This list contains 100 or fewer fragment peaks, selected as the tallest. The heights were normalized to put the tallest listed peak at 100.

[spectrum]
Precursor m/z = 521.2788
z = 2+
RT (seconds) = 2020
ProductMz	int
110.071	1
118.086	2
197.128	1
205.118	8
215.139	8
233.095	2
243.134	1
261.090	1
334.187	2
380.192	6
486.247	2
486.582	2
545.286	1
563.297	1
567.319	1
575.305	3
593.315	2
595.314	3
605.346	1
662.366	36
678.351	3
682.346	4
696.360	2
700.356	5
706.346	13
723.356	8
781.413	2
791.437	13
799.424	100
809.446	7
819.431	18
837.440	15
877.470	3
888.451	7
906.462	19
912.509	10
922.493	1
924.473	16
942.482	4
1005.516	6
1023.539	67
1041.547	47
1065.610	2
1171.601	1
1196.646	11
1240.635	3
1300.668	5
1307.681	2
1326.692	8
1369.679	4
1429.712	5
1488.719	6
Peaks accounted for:
118.086	y1 +V
205.118	y2 +S
605.346	y5 +RMI
662.366	y6 +G
799.424	y7 +H
912.509	y8 +L
243.134	b2 +EL
380.192	b3 +H
593.315	b5 +GR
837.440	b7 +MI
924.473	b8 +S
781.413	y7-H2O
575.305	b5-H2O
706.346	b6-H2O
819.431	b7-H2O
906.462	b8-H2O
215.139	a2
809.446	a7
1041.547	precursor
110.071	H immonium
Sequence: ELHGRMISV
Probability: 0.99
Modifications: none; Elemental formula: C44H76N14O13S; Bond coverage: 7 of 8; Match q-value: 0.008; Taxon: Homo sapiens

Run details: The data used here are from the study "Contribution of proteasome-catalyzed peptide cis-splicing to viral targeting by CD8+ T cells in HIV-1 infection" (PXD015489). Material from Homo sapiens was analysed. Experimental condition: strain: C8166; material: T cell line cells; treatment: uninfected; extract: HLA class I-bound peptides (W6/32 immunoprecipitation). Protease treatment was omitted before the peptides were measured. Measurements were performed with Orbitrap Fusion Lumos as the instrument.